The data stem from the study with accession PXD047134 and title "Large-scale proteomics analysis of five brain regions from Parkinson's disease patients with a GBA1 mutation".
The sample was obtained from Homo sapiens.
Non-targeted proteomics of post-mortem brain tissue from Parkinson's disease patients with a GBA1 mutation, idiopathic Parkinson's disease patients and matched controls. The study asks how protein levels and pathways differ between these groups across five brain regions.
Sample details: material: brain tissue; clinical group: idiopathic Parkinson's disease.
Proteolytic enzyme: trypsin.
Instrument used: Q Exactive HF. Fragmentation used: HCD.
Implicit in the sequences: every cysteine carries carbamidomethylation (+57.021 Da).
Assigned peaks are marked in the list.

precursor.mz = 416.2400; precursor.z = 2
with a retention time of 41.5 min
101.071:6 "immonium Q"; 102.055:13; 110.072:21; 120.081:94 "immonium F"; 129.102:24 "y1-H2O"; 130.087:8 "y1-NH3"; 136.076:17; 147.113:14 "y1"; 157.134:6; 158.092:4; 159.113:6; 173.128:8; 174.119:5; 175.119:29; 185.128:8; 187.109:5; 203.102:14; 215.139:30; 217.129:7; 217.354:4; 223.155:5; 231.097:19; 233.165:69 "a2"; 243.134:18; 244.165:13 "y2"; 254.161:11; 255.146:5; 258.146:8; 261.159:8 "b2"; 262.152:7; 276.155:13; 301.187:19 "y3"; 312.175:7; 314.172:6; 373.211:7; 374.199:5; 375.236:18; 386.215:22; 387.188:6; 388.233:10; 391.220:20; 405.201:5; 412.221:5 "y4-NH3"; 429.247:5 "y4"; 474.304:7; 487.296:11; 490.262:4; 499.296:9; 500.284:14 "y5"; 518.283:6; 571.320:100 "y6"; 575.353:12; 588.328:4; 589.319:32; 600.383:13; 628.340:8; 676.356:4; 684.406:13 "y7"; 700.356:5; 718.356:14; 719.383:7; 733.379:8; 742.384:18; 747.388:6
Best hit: FIAAQGPK
Certainty: 99%
Mods: none
Formula: C39H62N10O10
Theoretical neutral mass: 830.4650 Da
Precursor mass error: +0.5 ppm
Share of listed intensity explained: 42%
Bonds covered: 7 of 7
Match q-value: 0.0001